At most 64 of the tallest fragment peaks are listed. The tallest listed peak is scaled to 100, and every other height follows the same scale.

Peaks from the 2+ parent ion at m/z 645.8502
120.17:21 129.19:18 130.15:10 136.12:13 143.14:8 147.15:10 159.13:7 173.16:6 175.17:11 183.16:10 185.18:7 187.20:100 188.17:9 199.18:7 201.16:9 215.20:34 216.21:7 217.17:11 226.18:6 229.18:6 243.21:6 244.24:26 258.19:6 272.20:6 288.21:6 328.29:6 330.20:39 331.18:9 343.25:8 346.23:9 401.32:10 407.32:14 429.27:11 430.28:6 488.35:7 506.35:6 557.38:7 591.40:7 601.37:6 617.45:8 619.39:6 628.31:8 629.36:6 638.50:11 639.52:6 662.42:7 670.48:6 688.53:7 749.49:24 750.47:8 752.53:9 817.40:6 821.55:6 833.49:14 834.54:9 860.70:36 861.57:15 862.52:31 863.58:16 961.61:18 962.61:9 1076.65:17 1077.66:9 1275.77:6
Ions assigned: 147.15 (y1 +K) | 244.24 (y2 +P) | 407.32 (y3 +Y) | 591.40 (y5 +AL) | 662.42 (y6 +A) | 749.49 (y7 +S) | 862.52 (y8 +L) | 961.61 (y9 +V) | 1076.65 (y10 +D) | 215.20 (b2 +DV) | 330.20 (b3 +D) | 429.27 (b4 +V) | 629.36 (b6 +LS) | 129.19 (y1-H2O) | 226.18 (y2-H2O) | 187.20 (a2) | 401.32 (a4) | 601.37 (a6) | 136.12 (immonium Y) | 750.47 (y7 isotope) | 863.58 (y8 isotope) | 962.61 (y9 isotope) | 1077.66 (y10 isotope)
Best match: DVDVLSAALYPK
Estimated confidence: near certain
Formula: C59H95N13O19 | Monoisotopic mass: 1289.6867 Da | Mass error: -0.7 ppm | Share of listed intensity explained: 55% | Cleavages seen: 9 of 11 | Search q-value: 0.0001 | Taxon: Exaiptasia diaphana

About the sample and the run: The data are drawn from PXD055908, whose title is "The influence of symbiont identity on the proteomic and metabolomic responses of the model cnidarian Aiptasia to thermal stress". Sample species: Exaiptasia diaphana. Conditions of this sample: material: host tissue fraction (symbionts removed). Proteolysis was carried out with trypsin. Fragmentation was carried out by HCD, with Orbitrap Fusion Lumos as the instrument. The fragment scans are low resolution (about ±0.5 m/z).